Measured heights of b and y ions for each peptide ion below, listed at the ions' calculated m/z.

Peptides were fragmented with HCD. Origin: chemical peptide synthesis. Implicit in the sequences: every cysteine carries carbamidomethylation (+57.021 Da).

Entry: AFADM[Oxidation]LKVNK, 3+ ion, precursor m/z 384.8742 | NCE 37
261.16 (Intensität 999) [y2]
147.11 (Intensität 819) [y1]
360.22 (Intensität 789) [y3]
488.32 (Intensität 609) [y4]
219.11 (Intensität 509) [b2]
601.40 (Intensität 509) [y5]
374.72 (Intensität 210) [y6(2+)]
432.24 (Intensität 70) [y7(2+)]
863.47 (Intensität 70) [y7]
748.44 (Intensität 60) [y6]

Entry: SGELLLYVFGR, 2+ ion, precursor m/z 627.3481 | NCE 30
754.42 (Intensität 999) [y6]
641.34 (Intensität 789) [y5]
867.51 (Intensität 599) [y7]
274.10 (Intensität 589) [b3]
387.19 (Intensität 390) [b4]
478.28 (Intensität 240) [y4]
500.27 (Intensität 220) [b5]
980.59 (Intensität 200) [y8]
379.21 (Intensität 190) [y3]
145.06 (Intensität 130) [b2]
232.14 (Intensität 80) [y2]
613.36 (Intensität 60) [b6]
175.12 (Intensität 40) [y1]
776.42 (Intensität 20) [b7]

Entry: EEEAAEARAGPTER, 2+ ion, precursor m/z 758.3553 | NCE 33
429.23 (Intensität 999) [y8(2+)]
564.79 (Intensität 849) [y11(2+)]
629.31 (Intensität 779) [y12(2+)]
175.12 (Intensität 709) [y1]
693.83 (Intensität 609) [y13(2+)]
1341.59 (Intensität 420) [b13]
630.32 (Intensität 360) [y6]
559.28 (Intensität 250) [y5]
259.09 (Intensität 240) [b2]
388.14 (Intensität 140) [b3]
886.39 (Intensität 140) [b8]
502.26 (Intensität 110) [y4]
1014.45 (Intensität 90) [b10]
459.17 (Intensität 80) [b4]
529.27 (Intensität 80) [y10(2+)]
957.43 (Intensität 80) [b9]
530.21 (Intensität 70) [b5]
659.25 (Intensität 60) [b6]
304.16 (Intensität 50) [y2]
493.75 (Intensität 40) [y9(2+)]
857.46 (Intensität 40) [y8]
1212.55 (Intensität 40) [b12]
393.71 (Intensität 30) [y7(2+)]
730.29 (Intensität 30) [b7]

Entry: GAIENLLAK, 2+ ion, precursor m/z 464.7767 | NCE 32
687.40 (Intensität 999) [y6]
558.36 (Intensität 420) [y5]
218.15 (Intensität 300) [y2]
800.49 (Intensität 300) [y7]
331.23 (Intensität 220) [y3]
129.07 (Intensität 140) [b2]
147.11 (Intensität 120) [y1]
400.75 (Intensität 110) [y7(2+)]
444.32 (Intensität 100) [y4]
242.15 (Intensität 80) [b3]
598.32 (Intensität 10) [b6]

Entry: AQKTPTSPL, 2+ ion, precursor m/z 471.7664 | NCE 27
229.15 (Intensität 999) [y2]
743.43 (Intensität 480) [y7]
714.38 (Intensität 310) [b7]
200.10 (Intensität 170) [b2]
316.19 (Intensität 120) [y3]
514.29 (Intensität 90) [y5]
429.25 (Intensität 80) [b4]
615.33 (Intensität 70) [y6]
328.20 (Intensität 60) [b3]
627.35 (Intensität 60) [b6]
132.10 (Intensität 50) [y1]
436.25 (Intensität 50) [y8(2+)]
406.22 (Intensität 40) [b8(2+)]
526.30 (Intensität 20) [b5]
871.49 (Intensität 20) [y8]
357.69 (Intensität 10) [b7(2+)]

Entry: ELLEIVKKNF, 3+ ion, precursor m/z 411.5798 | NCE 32
243.13 (Intensität 999) [b2]
536.32 (Intensität 819) [y4]
635.39 (Intensität 759) [y5]
495.80 (Intensität 629) [y8(2+)]
439.26 (Intensität 569) [y7(2+)]
408.22 (Intensität 480) [y3]
166.09 (Intensität 460) [y1]
748.47 (Intensität 440) [y6]
374.74 (Intensität 350) [y6(2+)]
877.51 (Intensität 180) [y7]
318.20 (Intensität 170) [y5(2+)]
280.13 (Intensität 160) [y2]
356.22 (Intensität 160) [b3]

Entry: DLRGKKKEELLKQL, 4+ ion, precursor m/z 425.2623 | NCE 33
655.89 (Intensität 999) [b11(2+)]
599.35 (Intensität 893) [b10(2+)]
542.81 (Intensität 590) [b9(2+)]
413.77 (Intensität 515) [b7(2+)]
132.10 (Intensität 500) [y1]
399.90 (Intensität 469) [b10(3+)]
388.26 (Intensität 454) [y3]
522.98 (Intensität 394) [b13(3+)]
260.16 (Intensität 257) [y2]
501.34 (Intensität 257) [y4]
719.94 (Intensität 242) [b12(2+)]
362.21 (Intensität 212) [b9(3+)]
437.60 (Intensität 212) [b11(3+)]
478.29 (Intensität 151) [b8(2+)]
480.30 (Intensität 136) [b12(3+)]
570.34 (Intensität 136) [b5]
698.43 (Intensität 121) [b6]
349.72 (Intensität 106) [b6(2+)]
490.64 (Intensität 91) [y12(3+)]
319.19 (Intensität 61) [b8(3+)]
229.12 (Intensität 45) [b2]
251.17 (Intensität 45) [y4(2+)]
528.34 (Intensität 45) [y13(3+)]
307.72 (Intensität 30) [y5(2+)]
372.24 (Intensität 30) [y6(2+)]
442.24 (Intensität 30) [b4]
564.85 (Intensität 30) [y9(2+)]
614.42 (Intensität 30) [y5]
438.61 (Intensität 15) [y11(3+)]
500.81 (Intensität 15) [y8(2+)]

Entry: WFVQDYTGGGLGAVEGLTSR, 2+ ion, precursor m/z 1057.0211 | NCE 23
889.47 (Intensität 999) [y9]
890.45 (Intensität 999) [y18(2+)]
1173.62 (Intensität 999) [y13]
1274.67 (Intensität 799) [y14]
334.15 (Intensität 599) [b2]
363.20 (Intensität 599) [y3]
533.30 (Intensität 599) [y5]
662.35 (Intensität 599) [y6]
433.22 (Intensität 400) [b3]
676.31 (Intensität 400) [b5]
761.42 (Intensität 400) [y7]
840.91 (Intensität 400) [y17(2+)]
1059.58 (Intensität 400) [y11]
1116.60 (Intensität 400) [y12]
1224.57 (Intensität 400) [b11]
1437.73 (Intensität 400) [y15]
262.15 (Intensität 200) [y2]
832.45 (Intensität 200) [y8]
839.37 (Intensität 200) [b6]
940.42 (Intensität 200) [b7]
1552.76 (Intensität 200) [y16]

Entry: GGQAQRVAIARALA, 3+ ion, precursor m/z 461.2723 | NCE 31
570.35 (Intensität 999) [y11(2+)]
634.38 (Intensität 300) [y12(2+)]
534.84 (Intensität 260) [y10(2+)]
646.88 (Intensität 160) [b13(2+)]
115.05 (Intensität 120) [b2]
614.40 (Intensität 120) [y6]
685.44 (Intensität 100) [y7]
470.81 (Intensität 90) [y9(2+)]
243.11 (Intensität 80) [b3]
554.82 (Intensität 50) [b11(2+)]
501.31 (Intensität 30) [y5]
784.50 (Intensität 30) [y8]
299.66 (Intensität 20) [b6(2+)]
314.15 (Intensität 20) [b4]
662.89 (Intensität 10) [y13(2+)]
697.37 (Intensität 10) [b7]

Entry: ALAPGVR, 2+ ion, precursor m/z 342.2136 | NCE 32
428.26 (Intensität 999) [y4]
499.30 (Intensität 769) [y5]
185.13 (Intensität 589) [b2]
214.63 (Intensität 500) [y4(2+)]
331.21 (Intensität 270) [y3]
175.12 (Intensität 190) [y1]
612.38 (Intensität 50) [y6]
274.19 (Intensität 30) [y2]
250.15 (Intensität 20) [y5(2+)]
256.17 (Intensität 20) [b3]

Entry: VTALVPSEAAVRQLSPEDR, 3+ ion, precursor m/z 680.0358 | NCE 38
777.90 (Intensität 999) [y14(2+)]
175.12 (Intensität 250) [y1]
827.43 (Intensität 220) [y15(2+)]
919.49 (Intensität 180) [y17(2+)]
290.15 (Intensität 150) [y2]
385.24 (Intensität 120) [b4]
883.97 (Intensität 100) [y16(2+)]
621.33 (Intensität 90) [y11(2+)]
201.12 (Intensität 80) [b2]
272.16 (Intensität 80) [b3]
729.37 (Intensität 60) [y13(2+)]
970.02 (Intensität 50) [y18(2+)]
516.24 (Intensität 30) [y4]
716.36 (Intensität 30) [y6]
844.42 (Intensität 30) [y7]
603.27 (Intensität 10) [y5]

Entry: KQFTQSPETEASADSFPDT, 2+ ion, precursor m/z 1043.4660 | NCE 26
332.15 (Intensität 999) [y3]
720.37 (Intensität 110) [b6]
479.21 (Intensität 100) [y4]
804.36 (Intensität 90) [b15(2+)]
633.34 (Intensität 80) [b5]
1176.55 (Intensität 50) [b10]
1247.59 (Intensität 50) [b11]
760.85 (Intensität 40) [b14(2+)]
877.90 (Intensität 30) [b16(2+)]
946.46 (Intensität 30) [b8]
235.09 (Intensität 20) [y2]
404.23 (Intensität 20) [b3]
624.30 (Intensität 20) [b11(2+)]
667.81 (Intensität 20) [b12(2+)]
703.33 (Intensität 20) [b13(2+)]
839.34 (Intensität 20) [y8]
910.38 (Intensität 20) [y9]
1047.51 (Intensität 20) [b9]
1334.62 (Intensität 20) [b12]
1366.56 (Intensität 20) [y13]
1754.79 (Intensität 20) [b16]
505.28 (Intensität 10) [b4]
566.25 (Intensität 10) [y5]
588.78 (Intensität 10) [b10(2+)]
752.31 (Intensität 10) [y7]
817.42 (Intensität 10) [b7]
1520.69 (Intensität 10) [b14]

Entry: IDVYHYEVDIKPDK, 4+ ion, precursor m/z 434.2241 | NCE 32
359.19 (Intensität 999) [y3]
147.11 (Intensität 719) [y1]
622.32 (Intensität 390) [y10(2+)]
300.69 (Intensität 360) [y5(2+)]
487.29 (Intensität 310) [y4]
540.93 (Intensität 230) [y13(3+)]
703.85 (Intensität 200) [y11(2+)]
1106.57 (Intensität 190) [y9]
262.14 (Intensität 170) [y2]
600.37 (Intensität 160) [y5]
715.40 (Intensität 160) [y6]
415.22 (Intensität 150) [y10(3+)]
469.57 (Intensität 140) [y11(3+)]
407.74 (Intensität 130) [y7(2+)]
229.12 (Intensität 120) [b2]
553.79 (Intensität 90) [y9(2+)]
814.47 (Intensität 90) [y7]
943.51 (Intensität 90) [y8]
1134.51 (Intensität 70) [b9]
920.41 (Intensität 60) [b7]
358.20 (Intensität 50) [y6(2+)]
502.59 (Intensität 50) [y12(3+)]
328.19 (Intensität 30) [b3]
791.37 (Intensität 30) [b6]
180.10 (Intensität 20) [y3(2+)]
460.71 (Intensität 20) [b7(2+)]